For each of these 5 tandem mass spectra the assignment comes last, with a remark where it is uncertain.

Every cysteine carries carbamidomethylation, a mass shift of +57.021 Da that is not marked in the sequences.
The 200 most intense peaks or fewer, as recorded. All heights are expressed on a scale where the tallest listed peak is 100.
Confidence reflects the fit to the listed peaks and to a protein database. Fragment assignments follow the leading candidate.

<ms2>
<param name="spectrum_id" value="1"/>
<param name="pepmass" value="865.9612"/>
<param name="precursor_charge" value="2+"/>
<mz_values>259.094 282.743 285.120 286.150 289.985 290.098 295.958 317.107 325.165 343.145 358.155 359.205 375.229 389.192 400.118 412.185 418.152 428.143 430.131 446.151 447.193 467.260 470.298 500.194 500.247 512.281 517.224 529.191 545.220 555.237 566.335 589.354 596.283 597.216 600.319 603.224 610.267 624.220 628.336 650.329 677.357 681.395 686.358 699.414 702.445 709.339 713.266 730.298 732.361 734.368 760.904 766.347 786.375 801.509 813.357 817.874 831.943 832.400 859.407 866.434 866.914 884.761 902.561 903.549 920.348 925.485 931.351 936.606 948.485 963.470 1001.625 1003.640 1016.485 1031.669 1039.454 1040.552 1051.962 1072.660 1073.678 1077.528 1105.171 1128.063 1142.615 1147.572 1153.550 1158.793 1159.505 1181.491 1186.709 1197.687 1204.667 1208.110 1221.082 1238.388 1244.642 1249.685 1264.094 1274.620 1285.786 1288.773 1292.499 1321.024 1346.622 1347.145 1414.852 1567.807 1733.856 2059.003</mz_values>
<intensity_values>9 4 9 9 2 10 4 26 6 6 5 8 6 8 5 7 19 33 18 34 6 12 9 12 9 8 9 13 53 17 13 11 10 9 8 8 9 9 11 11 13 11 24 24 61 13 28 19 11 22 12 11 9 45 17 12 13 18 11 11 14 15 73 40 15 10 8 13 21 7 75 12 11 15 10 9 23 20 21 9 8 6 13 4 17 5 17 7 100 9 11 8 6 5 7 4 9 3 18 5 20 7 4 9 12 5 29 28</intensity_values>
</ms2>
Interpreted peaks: 375.23 [y3], 589.35 [y5], 702.45 [y6], 801.51 [y7], 902.56 [y8], 1001.63 [y9], 1072.66 [y10], 1186.71 [y11], 1285.79 [y12], 317.11 [b3], 446.15 [b4], 545.22 [b5], 730.30 [b7], 470.30 [y4-H2O], 428.14 [b4-H2O], 713.27 [b7-NH3], 1567.81 [b15-NH3], 517.22 [a5]
Best match: DNSQ(deam)VNAVTVLTLLDK (0.55); else DN(deam)SQVNAVTVLTLLDK (0.40)
The doubt is over which residue is modified.
From protein: Caveolae-associated protein 2 (CAVIN2, O95810); Observed mass: 1729.908 Da

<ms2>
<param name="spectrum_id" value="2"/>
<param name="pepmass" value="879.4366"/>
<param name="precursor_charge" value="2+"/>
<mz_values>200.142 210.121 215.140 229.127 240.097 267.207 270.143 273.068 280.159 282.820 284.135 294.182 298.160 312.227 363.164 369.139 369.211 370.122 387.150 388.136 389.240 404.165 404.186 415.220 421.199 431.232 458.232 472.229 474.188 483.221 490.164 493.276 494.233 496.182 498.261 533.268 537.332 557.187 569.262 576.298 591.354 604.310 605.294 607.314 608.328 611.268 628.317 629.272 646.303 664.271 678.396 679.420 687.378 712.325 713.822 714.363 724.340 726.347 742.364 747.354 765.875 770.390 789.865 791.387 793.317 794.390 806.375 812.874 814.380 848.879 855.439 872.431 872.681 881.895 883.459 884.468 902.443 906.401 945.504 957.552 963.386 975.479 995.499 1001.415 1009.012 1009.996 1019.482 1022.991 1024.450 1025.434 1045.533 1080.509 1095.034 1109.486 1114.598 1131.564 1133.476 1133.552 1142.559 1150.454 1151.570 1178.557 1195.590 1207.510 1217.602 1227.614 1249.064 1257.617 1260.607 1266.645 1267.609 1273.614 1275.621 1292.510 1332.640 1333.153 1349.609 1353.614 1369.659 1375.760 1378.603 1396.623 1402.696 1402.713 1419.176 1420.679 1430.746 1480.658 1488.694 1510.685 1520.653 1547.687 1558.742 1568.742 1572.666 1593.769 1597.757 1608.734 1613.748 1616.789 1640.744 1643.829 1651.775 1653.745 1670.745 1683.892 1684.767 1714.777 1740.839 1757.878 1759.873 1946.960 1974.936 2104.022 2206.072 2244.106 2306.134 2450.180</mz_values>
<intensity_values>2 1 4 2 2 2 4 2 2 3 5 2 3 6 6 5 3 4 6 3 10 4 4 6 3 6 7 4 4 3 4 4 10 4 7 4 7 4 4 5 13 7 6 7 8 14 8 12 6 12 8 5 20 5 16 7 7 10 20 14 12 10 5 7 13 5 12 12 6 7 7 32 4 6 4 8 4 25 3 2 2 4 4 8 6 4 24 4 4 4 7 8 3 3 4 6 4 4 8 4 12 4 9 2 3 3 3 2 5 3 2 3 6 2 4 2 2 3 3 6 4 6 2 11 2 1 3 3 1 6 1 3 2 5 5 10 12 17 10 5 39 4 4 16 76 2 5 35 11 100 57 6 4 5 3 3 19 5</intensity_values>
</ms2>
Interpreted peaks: 389.24 [y3], 747.35 [y6], 1151.57 [y9], 765.88 [y12^2+], 1643.83 [y13], 494.23 [b4], 607.31 [b5], 770.39 [b6], 883.46 [b7], 1369.66 [b11], 806.38 [b13^2+], 1133.55 [y9-H2O], 210.12 [b2-H2O], 1593.77 [b13-H2O], 200.14 [a2], 1757.88 [precursor]
Best match: NLEHLYLQNN(deam)EIEK (0.20); else NLEHLYLQN(deam)NEIEK (0.20)
The doubt is over which residue is modified.
Observed mass: 1756.859 Da

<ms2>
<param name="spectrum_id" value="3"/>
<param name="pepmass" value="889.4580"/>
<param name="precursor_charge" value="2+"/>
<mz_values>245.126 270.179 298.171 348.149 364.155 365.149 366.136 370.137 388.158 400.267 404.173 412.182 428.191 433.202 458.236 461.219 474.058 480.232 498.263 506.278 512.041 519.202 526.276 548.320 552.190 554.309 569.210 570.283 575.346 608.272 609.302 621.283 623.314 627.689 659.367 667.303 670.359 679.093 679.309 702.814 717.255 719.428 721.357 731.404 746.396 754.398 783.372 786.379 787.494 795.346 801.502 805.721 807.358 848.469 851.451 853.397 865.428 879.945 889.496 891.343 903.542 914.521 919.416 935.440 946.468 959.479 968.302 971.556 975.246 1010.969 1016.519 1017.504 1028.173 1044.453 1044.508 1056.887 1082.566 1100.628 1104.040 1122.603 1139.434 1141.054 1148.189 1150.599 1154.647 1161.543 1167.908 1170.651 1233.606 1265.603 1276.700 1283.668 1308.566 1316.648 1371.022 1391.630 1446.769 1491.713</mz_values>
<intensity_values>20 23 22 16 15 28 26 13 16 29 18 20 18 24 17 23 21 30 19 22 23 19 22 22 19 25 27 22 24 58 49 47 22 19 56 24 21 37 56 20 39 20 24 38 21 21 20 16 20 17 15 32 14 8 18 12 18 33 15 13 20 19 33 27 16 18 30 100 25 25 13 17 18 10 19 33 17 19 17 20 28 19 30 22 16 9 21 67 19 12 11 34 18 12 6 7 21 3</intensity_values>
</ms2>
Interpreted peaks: 659.37 [y6], 914.52 [y9], 971.56 [y10], 1170.65 [y12], 1446.77 [y14], 245.13 [b2], 608.27 [b5], 679.31 [b6], 807.36 [b7], 935.44 [b9], 1233.61 [b12], 1082.57 [y11-NH3], 461.22 [b4-H2O]
Best match: (+26)-FASFEAQGALANIAVDK (0.90)
Modifications: an acetaldehyde adduct on the N-terminus; Precursor mass error: -1.8 ppm; From protein: HLA class II histocompatibility antigen, DR alpha chain (HLA-DRA, P01903); Observed mass: 1776.901 Da

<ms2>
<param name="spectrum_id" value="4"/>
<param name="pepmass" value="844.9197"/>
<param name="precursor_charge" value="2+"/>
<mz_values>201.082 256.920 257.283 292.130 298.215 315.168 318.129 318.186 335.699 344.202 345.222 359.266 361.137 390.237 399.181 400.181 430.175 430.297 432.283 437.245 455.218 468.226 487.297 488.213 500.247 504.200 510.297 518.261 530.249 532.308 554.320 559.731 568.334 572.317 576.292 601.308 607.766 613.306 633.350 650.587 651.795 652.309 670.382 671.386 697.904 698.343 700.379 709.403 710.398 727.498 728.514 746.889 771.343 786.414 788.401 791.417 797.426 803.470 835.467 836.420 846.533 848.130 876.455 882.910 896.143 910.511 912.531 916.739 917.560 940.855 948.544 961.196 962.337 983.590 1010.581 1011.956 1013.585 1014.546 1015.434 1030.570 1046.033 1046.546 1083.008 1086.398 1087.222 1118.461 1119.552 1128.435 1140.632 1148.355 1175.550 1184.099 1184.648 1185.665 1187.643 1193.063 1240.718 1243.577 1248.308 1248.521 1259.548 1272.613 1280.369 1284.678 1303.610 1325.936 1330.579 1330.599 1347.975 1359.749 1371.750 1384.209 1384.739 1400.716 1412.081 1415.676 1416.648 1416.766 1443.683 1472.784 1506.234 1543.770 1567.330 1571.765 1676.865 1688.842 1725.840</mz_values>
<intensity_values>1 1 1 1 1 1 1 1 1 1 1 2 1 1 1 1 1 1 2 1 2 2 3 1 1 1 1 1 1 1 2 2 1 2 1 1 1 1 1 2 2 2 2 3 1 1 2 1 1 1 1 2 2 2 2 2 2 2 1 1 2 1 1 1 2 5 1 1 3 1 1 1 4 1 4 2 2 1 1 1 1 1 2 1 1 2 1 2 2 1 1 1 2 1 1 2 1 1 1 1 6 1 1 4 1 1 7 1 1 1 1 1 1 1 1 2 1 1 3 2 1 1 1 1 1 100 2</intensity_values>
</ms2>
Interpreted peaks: no ion series assigned
Best match: none found
Observed mass: 1687.825 Da

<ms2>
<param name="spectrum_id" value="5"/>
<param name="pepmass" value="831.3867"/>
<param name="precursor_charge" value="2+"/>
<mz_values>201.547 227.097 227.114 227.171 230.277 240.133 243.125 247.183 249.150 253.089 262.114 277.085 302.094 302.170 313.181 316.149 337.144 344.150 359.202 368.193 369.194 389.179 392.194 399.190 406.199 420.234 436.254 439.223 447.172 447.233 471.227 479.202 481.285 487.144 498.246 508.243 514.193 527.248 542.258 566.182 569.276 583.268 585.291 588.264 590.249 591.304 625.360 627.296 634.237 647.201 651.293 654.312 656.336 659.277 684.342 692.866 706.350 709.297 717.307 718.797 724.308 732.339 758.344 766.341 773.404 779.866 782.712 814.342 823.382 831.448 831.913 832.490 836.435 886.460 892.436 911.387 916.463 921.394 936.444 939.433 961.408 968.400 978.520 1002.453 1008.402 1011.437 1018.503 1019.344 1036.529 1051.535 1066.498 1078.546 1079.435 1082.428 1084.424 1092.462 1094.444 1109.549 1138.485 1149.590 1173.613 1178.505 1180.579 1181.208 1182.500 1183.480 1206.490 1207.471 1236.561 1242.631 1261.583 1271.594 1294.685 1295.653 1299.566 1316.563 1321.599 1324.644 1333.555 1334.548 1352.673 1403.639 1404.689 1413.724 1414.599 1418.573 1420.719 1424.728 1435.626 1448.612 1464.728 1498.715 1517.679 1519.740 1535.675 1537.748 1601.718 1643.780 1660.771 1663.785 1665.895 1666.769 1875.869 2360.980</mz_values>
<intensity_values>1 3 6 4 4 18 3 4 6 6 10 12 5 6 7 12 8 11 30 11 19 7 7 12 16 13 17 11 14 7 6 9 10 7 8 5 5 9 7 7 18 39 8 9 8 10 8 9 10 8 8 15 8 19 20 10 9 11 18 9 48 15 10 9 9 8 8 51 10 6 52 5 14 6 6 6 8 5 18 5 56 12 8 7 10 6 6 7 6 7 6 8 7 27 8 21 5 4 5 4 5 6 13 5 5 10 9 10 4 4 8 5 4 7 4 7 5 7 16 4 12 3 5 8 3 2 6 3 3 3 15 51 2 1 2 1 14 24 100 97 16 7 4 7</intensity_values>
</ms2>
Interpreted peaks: 583.27 [y5], 654.31 [y6], 814.34 [y7], 961.41 [y8], 1092.46 [y9], 1206.49 [y10], 1299.57 [b11], 1414.60 [b12], 508.24 [y4-H2O], 1316.56 [y11-H2O], 659.28 [y11-NH3^2+], 1418.57 [y12-NH3], 709.30 [y12-H2O^2+], 766.34 [y13-NH3^2+], 684.34 [b6-NH3], 1271.59 [a11]
Best match: IITQNMFCAGYDTK (0.90)
Modifications: only the fixed ones; Precursor mass error: -0.0 ppm; From protein: Coagulation factor X (F10, P00742); Observed mass: 1660.759 Da; Peptide ends: one end was not made by the enzyme

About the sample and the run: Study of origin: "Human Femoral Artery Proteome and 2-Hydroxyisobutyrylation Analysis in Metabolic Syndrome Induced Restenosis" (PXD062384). The sample derives from Homo sapiens. The study examines how metabolic syndrome relates to restenosis after stenting in peripheral arterial disease, profiling the proteome and lysine 2-hydroxyisobutyrylation (Khib) in human femoral artery tissue. Whole-proteome and Khib-modified peptide analyses were performed on restenotic vessels from patients with and without metabolic syndrome. Cleaved with trypsin. These spectra were measured on timsTOF Pro. Where isotope peaks gave a fragment's charge, it was converted to its singly charged m/z.